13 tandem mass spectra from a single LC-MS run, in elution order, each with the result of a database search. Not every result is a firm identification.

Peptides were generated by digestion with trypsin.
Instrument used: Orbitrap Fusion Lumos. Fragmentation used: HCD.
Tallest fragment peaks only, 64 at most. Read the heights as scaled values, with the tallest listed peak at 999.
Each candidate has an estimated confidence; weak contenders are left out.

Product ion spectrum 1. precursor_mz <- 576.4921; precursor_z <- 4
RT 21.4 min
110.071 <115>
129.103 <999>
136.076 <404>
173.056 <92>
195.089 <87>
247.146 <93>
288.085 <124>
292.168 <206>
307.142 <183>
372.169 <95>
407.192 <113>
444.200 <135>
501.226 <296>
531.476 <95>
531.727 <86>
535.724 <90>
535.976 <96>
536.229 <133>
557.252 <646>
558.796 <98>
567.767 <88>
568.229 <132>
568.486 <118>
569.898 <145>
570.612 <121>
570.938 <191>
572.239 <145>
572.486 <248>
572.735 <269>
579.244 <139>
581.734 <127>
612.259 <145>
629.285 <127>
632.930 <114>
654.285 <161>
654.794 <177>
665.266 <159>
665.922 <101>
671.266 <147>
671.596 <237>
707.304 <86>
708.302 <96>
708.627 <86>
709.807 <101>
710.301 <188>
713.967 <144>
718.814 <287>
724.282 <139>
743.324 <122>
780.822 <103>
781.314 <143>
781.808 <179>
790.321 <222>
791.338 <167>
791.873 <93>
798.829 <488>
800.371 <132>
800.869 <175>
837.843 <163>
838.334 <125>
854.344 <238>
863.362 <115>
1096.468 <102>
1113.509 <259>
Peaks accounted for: y2 +C[Carbamidomethyl]K 307.142 | y3 +H 444.200 | y4 +G 501.226 | y5 +Q 629.285 | y6 +N 743.324 | y6 2+ 372.169 | y9 +PC[Carbamidomethyl]L 1113.509 | y9 2+ 557.252 | y11 2+ +GH 654.285 | y12 2+ +E 718.814 | y13 2+ +C[Carbamidomethyl] 798.829 | y16 3+ +GDQ 632.930 | y17 3+ +D 671.266 | y18 3+ +K 713.967 | y18 4+ 535.724 | b2 +YK 292.168 | b3 +D 407.192 | b5 +GD 579.244 | b6 +Q 707.304 | b12 2+ 724.282 | b13 2+ +L 780.822 | b14 2+ +N 837.843 | y1-H2O 129.103 | y5-NH3 612.259 | y9-NH3 1096.468 | y12-H2O 2+ 709.807 | y12-NH3 2+ 710.301 | y13-NH3 2+ 790.321 | y14-NH3 2+ 854.344 | p-NH3 4+ 572.239 | DG internal 173.056 | GH internal 195.089 | DGD internal 288.085 | imm. H 110.071 | imm. Y 136.076 | y18 4+ isotope 535.976 | y18 4+ 2nd isotope 536.229 | p-NH3 4+ isotope 572.486 | p-NH3 4+ 2nd isotope 572.735 | y17 3+ isotope 671.596
Peptide call: YKDGDQC[Carbamidomethyl]EGHPC[Carbamidomethyl]LNQGHC[Carbamidomethyl]K (99%)
Mods: carbamidomethylation on C7, carbamidomethylation on C12 and carbamidomethylation on C18 | Monoisotopic mass: 2301.9314 Da | Mass error: +3.4 ppm | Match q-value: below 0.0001

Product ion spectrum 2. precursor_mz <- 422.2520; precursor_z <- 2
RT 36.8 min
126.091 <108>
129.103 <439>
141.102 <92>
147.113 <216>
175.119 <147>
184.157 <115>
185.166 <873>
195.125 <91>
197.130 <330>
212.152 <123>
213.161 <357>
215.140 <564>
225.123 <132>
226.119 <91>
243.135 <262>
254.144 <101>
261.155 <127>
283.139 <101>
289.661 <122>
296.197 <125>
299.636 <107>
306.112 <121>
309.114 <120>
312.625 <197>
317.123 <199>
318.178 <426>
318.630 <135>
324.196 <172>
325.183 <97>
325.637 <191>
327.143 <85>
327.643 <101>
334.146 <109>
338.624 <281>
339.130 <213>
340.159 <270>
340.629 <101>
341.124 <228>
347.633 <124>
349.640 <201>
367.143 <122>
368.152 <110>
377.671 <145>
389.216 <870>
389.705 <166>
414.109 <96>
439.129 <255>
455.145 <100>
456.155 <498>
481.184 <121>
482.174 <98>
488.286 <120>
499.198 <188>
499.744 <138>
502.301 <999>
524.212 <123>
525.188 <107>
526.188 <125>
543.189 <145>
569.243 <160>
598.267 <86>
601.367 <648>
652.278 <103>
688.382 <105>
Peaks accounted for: y1 +K 147.113 | y2 +N 261.155 | y3 +G 318.178 | y4 +A 389.216 | y5 +L 502.301 | y6 +V 601.367 | b2 +EL 243.135 | y1-H2O 129.103 | b2-H2O 225.123 | b3-H2O 324.196 | a2 215.140
Peptide call: ELVLAGNK (99%)
Mods: none | Monoisotopic mass: 842.4862 Da | Mass error: +3.9 ppm | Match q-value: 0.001

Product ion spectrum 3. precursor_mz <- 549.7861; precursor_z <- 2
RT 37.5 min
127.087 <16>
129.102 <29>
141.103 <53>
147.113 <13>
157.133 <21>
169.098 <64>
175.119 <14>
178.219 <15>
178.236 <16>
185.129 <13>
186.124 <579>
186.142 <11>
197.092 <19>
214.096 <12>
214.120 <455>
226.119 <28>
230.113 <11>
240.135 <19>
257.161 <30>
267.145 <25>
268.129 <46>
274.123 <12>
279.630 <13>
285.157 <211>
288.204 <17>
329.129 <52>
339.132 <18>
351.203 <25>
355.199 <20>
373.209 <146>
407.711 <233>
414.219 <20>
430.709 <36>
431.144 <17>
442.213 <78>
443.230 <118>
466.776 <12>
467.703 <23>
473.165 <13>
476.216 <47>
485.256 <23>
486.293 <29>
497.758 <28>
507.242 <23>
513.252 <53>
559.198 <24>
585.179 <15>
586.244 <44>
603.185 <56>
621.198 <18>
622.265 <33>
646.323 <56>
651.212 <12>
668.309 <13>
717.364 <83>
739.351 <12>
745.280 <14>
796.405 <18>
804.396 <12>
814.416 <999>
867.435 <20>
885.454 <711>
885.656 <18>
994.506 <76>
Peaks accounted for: y1 +K 147.113 | y3 +PE 373.209 | y4 +L 486.293 | y5 +C[Carbamidomethyl] 646.323 | y6 +A 717.364 | y7 +P 814.416 | y7 2+ 407.711 | y8 +A 885.454 | y8 2+ 443.230 | b2 +NV 214.120 | b3 +A 285.157 | y1-H2O 129.102 | y3-H2O 355.199 | y7-H2O 796.405 | y8-H2O 867.435 | b2-NH3 197.092 | b3-H2O 267.145 | b3-NH3 268.129 | a2 186.124 | a3 257.161 | AP-CO internal 141.103 | AP internal 169.098 | APA internal 240.135 | C[Carbamidomethyl]L internal 274.123 | PAC[Carbamidomethyl] internal 329.129 | PAC[Carbamidomethyl]L internal 442.213 | PAC[Carbamidomethyl]LPE internal 668.309
Peptide call: NVAPAC[Carbamidomethyl]LPEK (99%)
Mods: carbamidomethylation on C6 | Monoisotopic mass: 1097.5539 Da | Mass error: +3.4 ppm | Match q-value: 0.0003

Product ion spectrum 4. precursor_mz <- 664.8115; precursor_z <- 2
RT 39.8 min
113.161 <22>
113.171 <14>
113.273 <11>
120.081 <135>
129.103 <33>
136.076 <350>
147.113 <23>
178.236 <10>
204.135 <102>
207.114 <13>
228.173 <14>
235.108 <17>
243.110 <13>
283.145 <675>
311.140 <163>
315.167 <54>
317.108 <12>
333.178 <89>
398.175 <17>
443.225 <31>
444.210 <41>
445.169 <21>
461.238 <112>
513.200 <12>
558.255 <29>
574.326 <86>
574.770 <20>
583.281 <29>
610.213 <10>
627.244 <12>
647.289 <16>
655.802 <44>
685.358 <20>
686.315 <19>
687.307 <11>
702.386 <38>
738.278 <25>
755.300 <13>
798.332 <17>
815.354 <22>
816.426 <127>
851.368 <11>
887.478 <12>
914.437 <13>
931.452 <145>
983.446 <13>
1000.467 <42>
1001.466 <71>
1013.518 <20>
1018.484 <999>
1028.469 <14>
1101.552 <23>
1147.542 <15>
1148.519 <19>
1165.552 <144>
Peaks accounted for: y1 +K 147.113 | y2 +G 204.135 | y3 +E 333.178 | y4 +Q 461.238 | y5 +L 574.326 | y6 +Q 702.386 | y7 +N 816.426 | y8 +D 931.452 | y9 +S 1018.484 | y10 +F 1165.552 | y10 2+ 583.281 | b2 +YF 311.140 | b3 +S 398.175 | b4 +D 513.200 | b5 +N 627.244 | b6 +Q 755.300 | y1-H2O 129.103 | y3-H2O 315.167 | y4-H2O 443.225 | y4-NH3 444.210 | y6-NH3 685.358 | y9-H2O 1000.467 | y9-NH3 1001.466 | y10-H2O 1147.542 | y10-NH3 1148.519 | y10-NH3 2+ 574.770 | b5-NH3 610.213 | b6-NH3 738.278 | b7-NH3 851.368 | a2 283.145 | p-H2O 2+ 655.802 | FS-CO internal 207.114 | FS internal 235.108 | NQ internal 243.110 | SDN internal 317.108 | SDNQ internal 445.169 | imm. F 120.081 | imm. Y 136.076
Peptide call: YFSDNQLQEGK (99%)
Mods: none | Monoisotopic mass: 1327.6044 Da | Mass error: +3.0 ppm | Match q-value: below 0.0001

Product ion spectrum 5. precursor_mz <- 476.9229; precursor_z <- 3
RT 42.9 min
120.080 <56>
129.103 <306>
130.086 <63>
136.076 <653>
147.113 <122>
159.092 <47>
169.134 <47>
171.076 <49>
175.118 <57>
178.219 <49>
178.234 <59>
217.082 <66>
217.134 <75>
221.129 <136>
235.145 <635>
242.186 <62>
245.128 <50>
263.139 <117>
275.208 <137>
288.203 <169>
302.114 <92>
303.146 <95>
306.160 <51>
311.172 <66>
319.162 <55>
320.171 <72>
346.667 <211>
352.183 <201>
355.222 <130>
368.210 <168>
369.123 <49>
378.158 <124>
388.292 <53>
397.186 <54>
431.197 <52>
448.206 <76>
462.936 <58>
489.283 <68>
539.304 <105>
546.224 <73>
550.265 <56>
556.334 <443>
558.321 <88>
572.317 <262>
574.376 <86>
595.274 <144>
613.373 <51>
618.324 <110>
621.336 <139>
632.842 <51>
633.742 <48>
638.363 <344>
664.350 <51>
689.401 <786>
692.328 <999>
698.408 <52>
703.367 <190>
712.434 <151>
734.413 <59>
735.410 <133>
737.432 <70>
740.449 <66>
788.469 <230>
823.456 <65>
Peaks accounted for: y1 +K 147.113 | y3 +GD 319.162 | y4 +E 448.206 | y5 +F 595.274 | y6 +P 692.328 | y6 2+ 346.667 | b2 +LK 242.186 | b6 638.363 | b7 +V 737.432 | y1-H2O 129.103 | y1-NH3 130.086 | b6-NH3 621.336 | b6-NH3 2+ 311.172 | GPQN internal 397.186 | PFEGD internal 546.224 | imm. F 120.080
Peptide call: LKGPQNVPFEGDK (99%)
Mods: none | Monoisotopic mass: 1427.7409 Da | Mass error: +4.2 ppm | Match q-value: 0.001
Likely co-fragmented peptide: YVDWIKK [z=2] - b2 263.139 | y2 275.208 | y3 388.292 | y4 574.376 | y5 689.401 | y6 788.469

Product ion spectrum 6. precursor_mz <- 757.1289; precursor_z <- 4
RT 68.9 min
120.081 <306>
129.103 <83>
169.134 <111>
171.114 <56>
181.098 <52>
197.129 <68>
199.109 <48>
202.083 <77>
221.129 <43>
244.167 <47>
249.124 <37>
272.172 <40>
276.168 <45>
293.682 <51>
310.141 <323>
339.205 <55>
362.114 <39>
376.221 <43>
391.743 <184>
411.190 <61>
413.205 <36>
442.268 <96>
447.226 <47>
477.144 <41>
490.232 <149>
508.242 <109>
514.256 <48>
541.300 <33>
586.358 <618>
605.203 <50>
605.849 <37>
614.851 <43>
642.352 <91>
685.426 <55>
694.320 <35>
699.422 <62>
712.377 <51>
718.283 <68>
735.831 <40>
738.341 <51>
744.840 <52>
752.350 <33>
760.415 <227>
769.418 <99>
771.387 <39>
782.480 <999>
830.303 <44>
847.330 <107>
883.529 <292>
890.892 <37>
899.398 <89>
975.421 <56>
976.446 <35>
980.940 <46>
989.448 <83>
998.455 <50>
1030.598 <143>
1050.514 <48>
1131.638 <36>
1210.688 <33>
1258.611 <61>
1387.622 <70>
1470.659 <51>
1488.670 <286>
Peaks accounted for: y3 +QTK 376.221 | y5 +PI 586.358 | y5 2+ 293.682 | y6 +V 685.426 | y7 +P 782.480 | y7 2+ 391.743 | y8 +T 883.529 | y8 2+ 442.268 | y9 +F 1030.598 | y10 +T 1131.638 | y11 2+ +P 614.851 | y14 2+ +PPD 769.418 | b2 +SN 202.083 | b3 +C[Carbamidomethyl] 362.114 | b4 +D 477.144 | b5 +Q 605.203 | b6 +L 718.283 | b7 +E 847.330 | b8 +K 975.421 | b12 1387.622 | b12 2+ 694.320 | b13 +T 1488.670 | b13 2+ 744.840 | b16 2+ +PPD 899.398 | b18 2+ +PT 998.455 | y1-H2O 129.103 | y11-H2O 1210.688 | y11-H2O 2+ 605.849 | y13-NH3 2+ 712.377 | y14-H2O 2+ 760.415 | b7-NH3 830.303 | b13-H2O 1470.659 | b13-H2O 2+ 735.831 | b16-NH3 2+ 890.892 | b18-H2O 2+ 989.448 | PV-CO internal 169.134 | TP-CO internal 171.114 | TP-H2O internal 181.098 | PV internal 197.129 | TP internal 199.109 | TF-CO internal 221.129 | TF internal 249.124 | PPD internal 310.141 | PIQ internal 339.205 | TPPD internal 411.190 | PSVE internal 413.205 | PTFT internal 447.226 | PPDPT internal 508.242 | PSVET internal 514.256 | imm. F 120.081
Peptide call: SNC[Carbamidomethyl]DQLEKPSVETPPDPTFTPVPIQTK (99%)
Mods: carbamidomethylation on C3 | Monoisotopic mass: 3024.4750 Da | Mass error: +3.8 ppm | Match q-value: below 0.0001

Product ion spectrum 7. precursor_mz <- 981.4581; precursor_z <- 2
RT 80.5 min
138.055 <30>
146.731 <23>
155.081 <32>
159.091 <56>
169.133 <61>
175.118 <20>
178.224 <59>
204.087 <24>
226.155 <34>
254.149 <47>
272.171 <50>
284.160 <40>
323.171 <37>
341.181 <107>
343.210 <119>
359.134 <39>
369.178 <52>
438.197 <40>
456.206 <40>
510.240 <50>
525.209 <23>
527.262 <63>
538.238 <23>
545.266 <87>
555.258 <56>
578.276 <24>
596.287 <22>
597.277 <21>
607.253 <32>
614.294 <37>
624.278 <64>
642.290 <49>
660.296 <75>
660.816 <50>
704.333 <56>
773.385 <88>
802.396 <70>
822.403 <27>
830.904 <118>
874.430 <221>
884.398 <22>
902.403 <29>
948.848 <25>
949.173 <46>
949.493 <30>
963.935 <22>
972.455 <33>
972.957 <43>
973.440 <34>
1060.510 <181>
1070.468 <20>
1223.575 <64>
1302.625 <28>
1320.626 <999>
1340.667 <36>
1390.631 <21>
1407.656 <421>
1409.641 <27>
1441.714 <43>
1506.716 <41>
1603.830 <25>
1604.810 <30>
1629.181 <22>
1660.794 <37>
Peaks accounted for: y1 +R 175.118 | y2 +P 272.171 | y3 +A 343.210 | y5 +SD 545.266 | y6 +D 660.296 | y7 +L 773.385 | y8 +T 874.430 | y9 +W 1060.510 | y10 +Y 1223.575 | y11 +P 1320.626 | y11 2+ 660.816 | y12 +S 1407.656 | y12 2+ 704.333 | y13 +V 1506.716 | y14 2+ +P 802.396 | y15 +G 1660.794 | y15 2+ 830.904 | b3 +WDG 359.134 | b5 +PV 555.258 | b6 +S 642.290 | b8 +PY 902.403 | b11 +WTL 1302.625 | y5-H2O 527.262 | y12-NH3 1390.631 | b6-H2O 624.278 | b8-H2O 884.398 | b9-H2O 1070.468 | a6 614.294 | p-H2O 2+ 972.455 | GP internal 155.081 | GPV internal 254.149 | PVS internal 284.160 | GPVS internal 341.181 | DGPV internal 369.178 | imm. W 159.091 | p-H2O 2+ isotope 972.957
Peptide call: WDGPVSPYWTLDSDAPR (99%)
Mods: none | Monoisotopic mass: 1960.8955 Da | Mass error: +3.1 ppm | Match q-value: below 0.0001

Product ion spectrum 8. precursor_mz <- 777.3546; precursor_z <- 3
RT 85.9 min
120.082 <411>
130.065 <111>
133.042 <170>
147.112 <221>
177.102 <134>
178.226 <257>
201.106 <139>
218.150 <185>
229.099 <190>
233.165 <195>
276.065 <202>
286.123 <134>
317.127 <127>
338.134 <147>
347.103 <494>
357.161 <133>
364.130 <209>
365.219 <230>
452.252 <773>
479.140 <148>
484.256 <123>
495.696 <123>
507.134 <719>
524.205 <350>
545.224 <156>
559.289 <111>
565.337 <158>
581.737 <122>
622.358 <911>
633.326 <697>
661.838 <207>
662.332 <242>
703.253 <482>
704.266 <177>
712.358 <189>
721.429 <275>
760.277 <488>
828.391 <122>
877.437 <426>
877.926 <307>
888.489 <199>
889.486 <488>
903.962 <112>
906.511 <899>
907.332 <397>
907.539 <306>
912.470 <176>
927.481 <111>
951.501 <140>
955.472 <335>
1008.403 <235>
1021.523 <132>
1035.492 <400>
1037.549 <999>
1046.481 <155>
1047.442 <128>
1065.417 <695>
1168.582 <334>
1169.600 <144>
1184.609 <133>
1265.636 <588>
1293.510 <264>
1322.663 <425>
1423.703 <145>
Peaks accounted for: y1 +K 147.112 | y2 +A 218.150 | y3 +F 365.219 | y4 +S 452.252 | y5 +I 565.337 | y6 +G 622.358 | y7 +V 721.429 | y9 +QG 906.511 | y10 +M 1037.549 | y11 +M 1168.582 | y12 +P 1265.636 | y12 2+ 633.326 | y13 +G 1322.663 | y13 2+ 661.838 | y14 +T 1423.703 | y14 2+ 712.358 | y18 2+ 912.470 | b2 +C[Carbamidomethyl]D 276.065 | b3 +A 347.103 | b4 +C[Carbamidomethyl] 507.134 | b6 +PV 703.253 | b7 +G 760.277 | b9 +FT 1008.403 | b10 +G 1065.417 | b12 +PM 1293.510 | y9-H2O 888.489 | y9-NH3 889.486 | y18-NH3 2+ 903.962 | a1 133.042 | a4 479.140 | PM-CO internal 201.106 | PM internal 229.099 | GPM internal 286.123 | MQG internal 317.127 | C[Carbamidomethyl]PV internal 357.161 | PMMQG internal 545.224 | PVGFTG internal 559.289 | imm. F 120.082
Peptide call: C[Carbamidomethyl]DAC[Carbamidomethyl]PVGFTGPMMQGVGISFAK (99%)
Mods: carbamidomethylation on C1 and carbamidomethylation on C4 | Monoisotopic mass: 2329.0364 Da | Mass error: +2.4 ppm | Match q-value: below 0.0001

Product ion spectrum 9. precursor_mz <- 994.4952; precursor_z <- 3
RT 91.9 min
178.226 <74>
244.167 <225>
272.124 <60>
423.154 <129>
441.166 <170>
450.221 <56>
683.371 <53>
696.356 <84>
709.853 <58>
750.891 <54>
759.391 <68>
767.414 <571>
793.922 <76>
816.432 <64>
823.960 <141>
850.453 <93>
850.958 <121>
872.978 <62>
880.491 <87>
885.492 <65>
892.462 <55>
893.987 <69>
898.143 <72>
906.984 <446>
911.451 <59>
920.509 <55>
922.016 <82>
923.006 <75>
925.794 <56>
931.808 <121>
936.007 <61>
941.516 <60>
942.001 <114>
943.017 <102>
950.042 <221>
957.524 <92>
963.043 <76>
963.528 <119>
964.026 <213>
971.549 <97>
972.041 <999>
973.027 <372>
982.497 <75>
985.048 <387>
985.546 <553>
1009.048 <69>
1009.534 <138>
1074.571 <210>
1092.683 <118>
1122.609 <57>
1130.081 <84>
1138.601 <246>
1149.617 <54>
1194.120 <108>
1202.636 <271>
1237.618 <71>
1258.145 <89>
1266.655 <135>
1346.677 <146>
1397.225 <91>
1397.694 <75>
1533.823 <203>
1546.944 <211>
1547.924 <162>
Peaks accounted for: y4 450.221 | y6 +FV 696.356 | y8 +AL 880.491 | y9 +E 1009.534 | y10 +I 1122.609 | y11 +D 1237.618 | y12 2+ +K 683.371 | y14 +PA 1533.823 | y14 2+ 767.414 | y15 2+ +L 823.960 | y18 2+ +QEL 1009.048 | y19 2+ +M 1074.571 | y20 2+ +Q 1138.601 | y21 2+ +Q 1202.636 | y22 2+ +Q 1266.655 | y23 2+ +C[Carbamidomethyl] 1346.677 | y24 3+ +T 931.808 | y17-H2O 2+ 936.007 | y20-NH3 2+ 1130.081 | y21-NH3 2+ 1194.120 | y22-NH3 2+ 1258.145 | b3-H2O 272.124
Peptide call: STTC[Carbamidomethyl]QQQMQELLPAKDIEALFVSESK (99%)
Mods: carbamidomethylation on C4 | Monoisotopic mass: 2980.4522 Da | Mass error: +3.9 ppm | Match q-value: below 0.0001

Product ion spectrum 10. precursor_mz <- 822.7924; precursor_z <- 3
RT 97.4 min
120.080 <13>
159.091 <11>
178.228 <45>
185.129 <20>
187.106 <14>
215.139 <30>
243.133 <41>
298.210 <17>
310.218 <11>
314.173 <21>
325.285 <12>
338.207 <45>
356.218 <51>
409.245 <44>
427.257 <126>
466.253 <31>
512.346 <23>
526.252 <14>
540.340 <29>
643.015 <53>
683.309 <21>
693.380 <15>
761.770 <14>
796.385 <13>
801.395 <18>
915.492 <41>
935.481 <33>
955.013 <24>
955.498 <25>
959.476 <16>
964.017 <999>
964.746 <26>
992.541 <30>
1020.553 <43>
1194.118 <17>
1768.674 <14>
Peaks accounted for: y4 466.253 | y6 +VQ 693.380 | y8 +LW 992.541 | y17 2+ 915.492 | y18 2+ +P 964.017 | y19 2+ +L 1020.553 | b2 +EI 243.133 | b3 +L 356.218 | b4 +A 427.257 | b5 +L 540.340 | y18-H2O 2+ 955.013 | y18-NH3 2+ 955.498 | b3-H2O 338.207 | b4-H2O 409.245 | a2 215.139 | a5 512.346 | LA internal 185.129 | imm. W 159.091
Peptide call: EILALPPTGPGSLLDLWVQPHGR (90%)
Mods: none | Monoisotopic mass: 2465.3431 Da | Mass error: +5.0 ppm | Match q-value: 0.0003

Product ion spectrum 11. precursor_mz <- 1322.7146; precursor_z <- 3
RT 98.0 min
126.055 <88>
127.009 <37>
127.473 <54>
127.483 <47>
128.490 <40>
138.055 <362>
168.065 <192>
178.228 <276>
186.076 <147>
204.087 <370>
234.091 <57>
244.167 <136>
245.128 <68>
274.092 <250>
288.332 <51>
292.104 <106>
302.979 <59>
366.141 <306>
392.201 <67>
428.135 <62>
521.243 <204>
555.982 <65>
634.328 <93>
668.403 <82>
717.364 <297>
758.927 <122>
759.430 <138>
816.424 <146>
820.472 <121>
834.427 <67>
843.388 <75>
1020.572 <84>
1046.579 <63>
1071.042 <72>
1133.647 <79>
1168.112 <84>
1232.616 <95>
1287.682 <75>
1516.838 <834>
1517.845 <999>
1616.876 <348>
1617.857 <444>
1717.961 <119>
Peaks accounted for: y2 +PK 244.167 | y7 820.472 | y9 +TV 1020.572 | y10 +L 1133.647 | y14 1516.838 | y14 2+ 758.927 | b6 668.403 | b9 +YSK 1046.579 | b15 1616.876 | PFF internal 392.201 | PFFE internal 521.243 | PFFEI internal 634.328 | y14 2+ isotope 759.430 | y14 isotope 1517.845
Peptide call: VDVLIQYSKPEASSVPFFEITVPASQLTVSQFTLPK (60%); another sequence or form (40%)

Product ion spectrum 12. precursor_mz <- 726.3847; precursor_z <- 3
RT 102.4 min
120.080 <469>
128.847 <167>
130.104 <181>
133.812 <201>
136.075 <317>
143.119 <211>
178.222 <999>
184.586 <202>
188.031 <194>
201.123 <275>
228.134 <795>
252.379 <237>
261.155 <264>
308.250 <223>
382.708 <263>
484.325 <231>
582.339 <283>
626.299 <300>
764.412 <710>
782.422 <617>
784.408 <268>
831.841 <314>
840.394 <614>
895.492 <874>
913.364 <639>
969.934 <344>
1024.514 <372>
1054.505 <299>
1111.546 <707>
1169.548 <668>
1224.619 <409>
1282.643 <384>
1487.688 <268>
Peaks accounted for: y2 +NK 261.155 | y5 +MAY 626.299 | y7 +DV 840.394 | y9 +TL 1054.505 | y10 +D 1169.548 | y11 +L 1282.643 | b7 782.422 | b8 +I 895.492 | b7-H2O 764.412 | b7-H2O 2+ 382.708 | imm. Y 136.075
Peptide call: HYLPLASILDTLDVMAYNK (90%)
Mods: none | Monoisotopic mass: 2176.1238 Da | Mass error: +3.9 ppm | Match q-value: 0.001

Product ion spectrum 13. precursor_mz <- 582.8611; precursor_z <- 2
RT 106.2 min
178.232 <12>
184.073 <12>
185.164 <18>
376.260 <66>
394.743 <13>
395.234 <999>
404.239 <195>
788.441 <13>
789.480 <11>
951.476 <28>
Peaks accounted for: none made
Peptide call: none found